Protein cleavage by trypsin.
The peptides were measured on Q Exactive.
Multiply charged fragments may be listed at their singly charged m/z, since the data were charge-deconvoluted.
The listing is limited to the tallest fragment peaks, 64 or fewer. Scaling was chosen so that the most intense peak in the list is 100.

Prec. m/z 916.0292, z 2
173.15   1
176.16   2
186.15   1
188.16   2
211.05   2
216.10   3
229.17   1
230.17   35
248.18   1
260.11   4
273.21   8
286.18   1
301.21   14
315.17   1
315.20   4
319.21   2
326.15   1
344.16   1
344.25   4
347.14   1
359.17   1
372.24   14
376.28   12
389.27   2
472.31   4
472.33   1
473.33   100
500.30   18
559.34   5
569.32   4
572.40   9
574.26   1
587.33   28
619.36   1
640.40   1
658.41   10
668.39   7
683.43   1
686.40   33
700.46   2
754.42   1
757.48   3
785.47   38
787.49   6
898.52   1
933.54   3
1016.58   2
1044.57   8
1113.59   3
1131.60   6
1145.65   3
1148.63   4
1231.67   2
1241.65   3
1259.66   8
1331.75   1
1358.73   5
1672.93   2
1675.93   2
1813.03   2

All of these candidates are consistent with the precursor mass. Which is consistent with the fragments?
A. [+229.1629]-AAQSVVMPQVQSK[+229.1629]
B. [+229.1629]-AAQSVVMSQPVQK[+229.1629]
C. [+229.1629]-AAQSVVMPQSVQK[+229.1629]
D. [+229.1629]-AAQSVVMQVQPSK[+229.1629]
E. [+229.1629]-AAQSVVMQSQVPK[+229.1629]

The peptide is [+229.1629]-AAQSVVMQSQVPK[+229.1629] (E). Counting the matched b and y ions gives 9 for A, 11 for B, 9 for C, 11 for D and 17 for E.

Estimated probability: 0.99
Peak assignments: 473.33 (y2+) | 785.47 (b6+) | 230.17 (intact tag) | 686.40 (b5+) | 587.33 (b4+) | 500.30 (b3+) | 301.21 (b1+) | 372.24 (b2+) | 376.28 (y1+) | 658.41 (a5+) | 572.40 (y3+) | 1259.66 (b10+) | 1044.57 (b8+) | 273.21 (a1+) | 668.39 (b5-H2O+) | 787.49 (y5+) | 1131.60 (b9+) | 1358.73 (b11+) | 559.34 (a4+) | 472.31 (a3+) | 344.25 (a2+) | 569.32 (b4-H2O+) | 260.11 (internal MQ) | 1241.65 (b10-H2O+) | 757.48 (a6+) | 1145.65 (y8+) | 1113.59 (b9-H2O+) | 216.10 (internal QS) | 1016.58 (a8+) | 700.46 (y4+) | 1231.67 (a10+) | 315.17 (internal QSV) | 683.43 (y4-NH3+) | 1331.75 (y10+) | 359.17 (internal VMQ) | 326.15 (internal QSQ-H2O) | 344.16 (internal QSQ) | 286.18 (internal SVV) | 898.52 (y6-NH3+) | 347.14 (internal MQS)